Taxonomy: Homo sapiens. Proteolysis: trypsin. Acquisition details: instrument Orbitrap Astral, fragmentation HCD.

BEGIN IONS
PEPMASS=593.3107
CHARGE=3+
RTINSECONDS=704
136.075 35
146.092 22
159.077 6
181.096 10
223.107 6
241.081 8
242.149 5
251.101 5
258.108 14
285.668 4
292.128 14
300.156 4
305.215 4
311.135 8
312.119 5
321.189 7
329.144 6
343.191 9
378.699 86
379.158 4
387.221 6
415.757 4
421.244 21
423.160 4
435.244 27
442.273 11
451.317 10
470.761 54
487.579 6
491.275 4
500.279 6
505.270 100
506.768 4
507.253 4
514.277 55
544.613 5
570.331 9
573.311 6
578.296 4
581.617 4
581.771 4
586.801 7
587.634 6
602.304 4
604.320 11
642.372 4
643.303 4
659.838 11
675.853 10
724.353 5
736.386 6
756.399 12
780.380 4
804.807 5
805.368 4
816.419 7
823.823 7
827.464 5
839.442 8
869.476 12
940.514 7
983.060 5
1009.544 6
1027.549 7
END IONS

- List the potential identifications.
  (tmtpro)-HQADIASYQEAIQ
Certainty: fairly high

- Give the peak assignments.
  136.075 -> imm Y | 159.077 -> int(AS) | 223.107 -> int(SY-CO) | 242.149 -> y2-H2O | 251.101 -> int(SY) | 258.108 -> int(QE) | 285.668 -> b2++ | 292.128 -> int(YQ) | 300.156 -> int(ADI) | 305.215 -> cleaved tag | 311.135 -> int(QEA-H2O) | 321.189 -> b3++ | 329.144 -> int(QEA) | 378.699 -> b4++ | 379.158 -> int(SYQ) | 435.244 -> b5++ | 442.273 -> b1 | 470.761 -> b6++ | 505.270 -> b7-H2O++ | 514.277 -> b7++ | 570.331 -> b2 | 586.801 -> b8-H2O++ | 587.634 -> precursor-NH3+++ | 659.838 -> b9++ | 724.353 -> b10++ | 756.399 -> b4 | 816.419 -> b12++ | 869.476 -> b5 | 940.514 -> b6 | 1009.544 -> b7-H2O | 1027.549 -> b7

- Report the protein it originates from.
  Neurofilament heavy polypeptide (NEFH, P12036), residues 353 to 365.

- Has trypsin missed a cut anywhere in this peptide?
  Missed sites: 0.

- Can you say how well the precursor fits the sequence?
  +7.6 ppm, based on a calculated m/z of 593.3062.

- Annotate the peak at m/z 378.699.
  What appears at m/z 378.699 is b4++, namely the first 4 residues (HQAD), charge 2+.